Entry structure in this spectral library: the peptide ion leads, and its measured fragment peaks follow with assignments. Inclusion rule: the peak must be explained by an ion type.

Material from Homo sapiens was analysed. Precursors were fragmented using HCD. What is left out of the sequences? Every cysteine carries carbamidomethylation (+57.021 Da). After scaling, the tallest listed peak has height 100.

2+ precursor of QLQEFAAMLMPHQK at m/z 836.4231
120.0810 = 7 = imm(F)
129.1024 = 7 = y1-H2O
214.1551 = 23 = a2
224.1393 = 13 = b2-H2O
225.1236 = 10 = b2-NH3
235.1195 = 20 = int. PH
242.1499 = 16 = b2
257.1607 = 8 = y2-H2O
258.1086 = 21 = int. QE
258.1445 = 10 = y2-NH3
275.1714 = 13 = y2
352.1974 = 9 = b3-H2O
353.1817 = 34 = b3-NH3
363.1775 = 11 = int. PHQ
370.2086 = 12 = b3
405.1754 = 8 = int. QEF
412.2298 = 19 = y3
481.2429 = 9 = b4-H2O
482.2253 = 31 = b4-NH3
491.2697 = 7 = y4-H2O
509.2836 = 100 = y4
629.2925 = 12 = b5-NH3
640.3239 = 21 = y5
700.3315 = 15 = b6-NH3
753.4093 = 18 = y6
771.3677 = 12 = b7-NH3
827.4150 = 28 = parent-H2O^2
884.4477 = 24 = y7
955.4859 = 34 = y8
1014.5159 = 6 = b9-H2O
1026.5236 = 37 = y9
1173.5923 = 24 = y10
1302.6317 = 18 = y11
1413.6625 = 9 = y12-NH3
1430.6992 = 11 = y12
Probability correct: 99%